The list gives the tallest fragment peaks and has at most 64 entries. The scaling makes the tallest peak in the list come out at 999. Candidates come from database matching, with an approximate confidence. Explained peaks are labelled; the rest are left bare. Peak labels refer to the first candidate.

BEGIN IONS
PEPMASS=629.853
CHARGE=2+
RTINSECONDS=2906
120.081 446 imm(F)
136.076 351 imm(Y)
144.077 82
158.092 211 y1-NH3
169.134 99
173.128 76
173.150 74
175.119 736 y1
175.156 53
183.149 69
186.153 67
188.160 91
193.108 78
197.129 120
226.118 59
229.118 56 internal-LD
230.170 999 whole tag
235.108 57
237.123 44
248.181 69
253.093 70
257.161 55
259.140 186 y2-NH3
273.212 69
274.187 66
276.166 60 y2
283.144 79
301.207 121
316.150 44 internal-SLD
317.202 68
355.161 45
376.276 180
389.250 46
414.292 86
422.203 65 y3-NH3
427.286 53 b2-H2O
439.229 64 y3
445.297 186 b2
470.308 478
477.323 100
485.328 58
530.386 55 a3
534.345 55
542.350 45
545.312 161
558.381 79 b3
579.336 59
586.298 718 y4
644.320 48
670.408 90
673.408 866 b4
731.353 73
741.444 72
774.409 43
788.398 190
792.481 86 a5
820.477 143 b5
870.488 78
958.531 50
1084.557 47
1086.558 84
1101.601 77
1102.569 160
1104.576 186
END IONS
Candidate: K(tmt)SLDFYTR - about even, 55%; else (tmt)-KSLDFYTR - less likely, 35%
Too few site-determining ions to place the modification firmly.
Species: Mus musculus

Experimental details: This one is from Mus musculus. Experimental condition: material: liver. The protein sample was treated with trypsin for digestion. Data acquired on Q Exactive HF.